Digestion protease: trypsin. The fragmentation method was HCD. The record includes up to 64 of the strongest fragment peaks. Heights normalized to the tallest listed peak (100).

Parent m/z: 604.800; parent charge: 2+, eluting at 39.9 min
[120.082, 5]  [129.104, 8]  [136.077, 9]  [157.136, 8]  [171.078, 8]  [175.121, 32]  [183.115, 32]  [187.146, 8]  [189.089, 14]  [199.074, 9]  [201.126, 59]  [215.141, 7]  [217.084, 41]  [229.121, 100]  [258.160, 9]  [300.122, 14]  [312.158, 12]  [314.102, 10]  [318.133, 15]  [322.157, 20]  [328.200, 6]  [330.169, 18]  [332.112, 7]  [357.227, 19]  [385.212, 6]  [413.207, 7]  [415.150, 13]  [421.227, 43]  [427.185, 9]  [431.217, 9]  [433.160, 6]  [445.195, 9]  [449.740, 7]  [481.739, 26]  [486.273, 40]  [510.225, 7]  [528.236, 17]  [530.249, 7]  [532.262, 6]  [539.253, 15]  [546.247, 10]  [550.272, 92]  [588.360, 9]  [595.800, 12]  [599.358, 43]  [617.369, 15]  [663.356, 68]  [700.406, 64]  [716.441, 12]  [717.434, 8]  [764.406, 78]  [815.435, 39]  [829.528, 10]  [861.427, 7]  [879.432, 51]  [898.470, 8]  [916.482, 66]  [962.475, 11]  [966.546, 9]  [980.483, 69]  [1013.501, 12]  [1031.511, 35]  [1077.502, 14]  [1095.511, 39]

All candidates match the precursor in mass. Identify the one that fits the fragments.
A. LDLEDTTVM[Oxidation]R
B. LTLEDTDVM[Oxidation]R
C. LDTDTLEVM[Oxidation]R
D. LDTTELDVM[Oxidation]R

Best fit: C
Match counts for b and y ions: 7 for A, 5 for B, 13 for C and 9 for D.

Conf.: 0.99
What each peak is:
229.121	b2
550.272	y4
764.406	y6
980.483	y8
663.356	y5
916.482	y8-CH4SO
700.406	y6-CH4SO
201.126	a2
879.432	y7
421.227	y3
599.358	y5-CH4SO
217.084	int. DT
486.273	y4-CH4SO
815.435	y7-CH4SO
1095.511	y9
1031.511	y9-CH4SO
175.121	y1
481.739	y8-H2O++
322.157	y2
357.227	y3-CH4SO
330.169	b3
528.236	b5-H2O
318.133	int. TDT
539.253	y9-H2O++
1077.502	y9-H2O
189.089	int. DT-CO
300.122	int. TDT-H2O
595.800	precursor-H2O++
312.158	b3-H2O
962.475	y8-H2O
314.102	int. DTD-H2O
546.247	b5
427.185	b4-H2O
431.217	y7-H2O++
445.195	b4
199.074	int. DT-H2O
258.160	y2-CH4SO
187.146	int. TL-CO
861.427	y7-H2O
215.141	int. TL
332.112	int. DTD
433.160	int. DTDT
532.262	y4-H2O